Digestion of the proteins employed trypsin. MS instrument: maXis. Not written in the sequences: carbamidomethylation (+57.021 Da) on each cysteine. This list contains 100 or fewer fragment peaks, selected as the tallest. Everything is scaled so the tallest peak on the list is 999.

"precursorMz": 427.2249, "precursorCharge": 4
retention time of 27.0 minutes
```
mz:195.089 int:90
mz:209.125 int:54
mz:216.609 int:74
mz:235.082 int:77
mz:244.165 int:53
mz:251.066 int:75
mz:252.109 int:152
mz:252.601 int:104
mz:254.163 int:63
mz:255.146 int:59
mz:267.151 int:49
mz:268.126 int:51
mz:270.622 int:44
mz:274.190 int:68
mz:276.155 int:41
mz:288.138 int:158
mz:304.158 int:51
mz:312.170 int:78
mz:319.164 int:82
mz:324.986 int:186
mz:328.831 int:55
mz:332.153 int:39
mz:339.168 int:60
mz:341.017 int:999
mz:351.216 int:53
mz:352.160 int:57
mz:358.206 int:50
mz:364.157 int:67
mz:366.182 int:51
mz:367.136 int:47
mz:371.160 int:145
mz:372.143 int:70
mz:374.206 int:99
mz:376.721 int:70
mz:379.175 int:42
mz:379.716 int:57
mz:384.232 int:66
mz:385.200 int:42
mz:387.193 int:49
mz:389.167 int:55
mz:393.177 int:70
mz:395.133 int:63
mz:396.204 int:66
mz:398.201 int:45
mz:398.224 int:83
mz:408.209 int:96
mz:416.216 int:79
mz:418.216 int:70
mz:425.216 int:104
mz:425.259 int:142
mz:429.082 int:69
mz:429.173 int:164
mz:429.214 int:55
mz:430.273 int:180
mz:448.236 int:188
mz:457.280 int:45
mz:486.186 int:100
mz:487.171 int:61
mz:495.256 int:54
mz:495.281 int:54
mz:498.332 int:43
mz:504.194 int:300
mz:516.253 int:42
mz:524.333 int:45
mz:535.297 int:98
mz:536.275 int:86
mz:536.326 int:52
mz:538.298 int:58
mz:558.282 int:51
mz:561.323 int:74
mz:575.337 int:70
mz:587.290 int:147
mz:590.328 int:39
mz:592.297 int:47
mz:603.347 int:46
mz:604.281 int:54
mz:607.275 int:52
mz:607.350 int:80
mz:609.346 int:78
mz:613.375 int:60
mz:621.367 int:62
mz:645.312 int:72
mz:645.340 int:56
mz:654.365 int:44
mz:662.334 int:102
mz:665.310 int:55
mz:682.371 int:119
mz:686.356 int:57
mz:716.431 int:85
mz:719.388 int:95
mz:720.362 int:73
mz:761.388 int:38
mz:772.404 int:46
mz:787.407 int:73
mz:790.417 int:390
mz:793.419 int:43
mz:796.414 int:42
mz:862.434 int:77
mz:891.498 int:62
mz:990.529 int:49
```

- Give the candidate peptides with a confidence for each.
  1. HNHDVLTVAFRPDGK (prob. 0.99)

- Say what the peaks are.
  y7 (790.42), b4 (504.19), b2 (252.11), b3-H2O (371.16), b4++ (252.60), b4-H2O (486.19), y6 (719.39), b3++ (195.09), y3 (319.16), y4 (416.22), b2-NH3 (235.08), b3-NH3 (372.14), b4-NH3 (487.17), int HDV (352.16), b3 (389.17), y7-NH3++ (387.19), y9 (990.53), int NHD (367.14), y7-H2O (772.40), y4-H2O (398.20), int FRPD (516.25)

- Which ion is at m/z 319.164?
  The annotation at m/z 319.164 is y3, which stands for the last 3 residues (DGK), charge 1+.

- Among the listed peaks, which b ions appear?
  b2, b3 and b4.